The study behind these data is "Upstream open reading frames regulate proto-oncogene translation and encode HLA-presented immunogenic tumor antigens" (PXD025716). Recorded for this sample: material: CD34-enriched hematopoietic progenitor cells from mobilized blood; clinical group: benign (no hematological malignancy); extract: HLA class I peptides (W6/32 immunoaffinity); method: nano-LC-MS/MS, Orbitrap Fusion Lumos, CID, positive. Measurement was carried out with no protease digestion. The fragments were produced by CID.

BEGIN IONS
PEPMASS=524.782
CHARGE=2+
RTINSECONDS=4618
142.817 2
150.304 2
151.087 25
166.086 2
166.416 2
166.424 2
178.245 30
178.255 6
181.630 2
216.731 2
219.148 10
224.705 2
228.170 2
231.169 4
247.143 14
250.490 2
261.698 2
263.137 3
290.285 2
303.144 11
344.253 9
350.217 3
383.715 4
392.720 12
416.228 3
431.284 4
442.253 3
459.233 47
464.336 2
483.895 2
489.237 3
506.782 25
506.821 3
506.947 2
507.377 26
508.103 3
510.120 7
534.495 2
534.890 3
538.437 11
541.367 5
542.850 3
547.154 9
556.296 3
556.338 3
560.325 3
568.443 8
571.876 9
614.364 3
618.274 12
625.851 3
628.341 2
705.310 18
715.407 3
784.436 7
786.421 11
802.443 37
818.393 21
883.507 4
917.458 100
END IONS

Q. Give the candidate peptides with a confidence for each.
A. VYPEESLVI
Confidence in the match: 99%
Next best: none close

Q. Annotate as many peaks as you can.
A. 917.458 (b8); 818.393 (b7); 705.310 (b6); 618.274 (b5); 786.421 (y7); 344.253 (y3); 231.169 (y2); 431.284 (y4); 560.325 (y5); 263.137 (b2); 489.237 (b4)
Probably mixed in: VFSTVVIHF (2+, m/z 524.79): 166.086 (y1); 247.143 (b2); 303.144 (y2); 416.228 (y3); 614.364 (y5); 715.407 (y6); 802.443 (y7)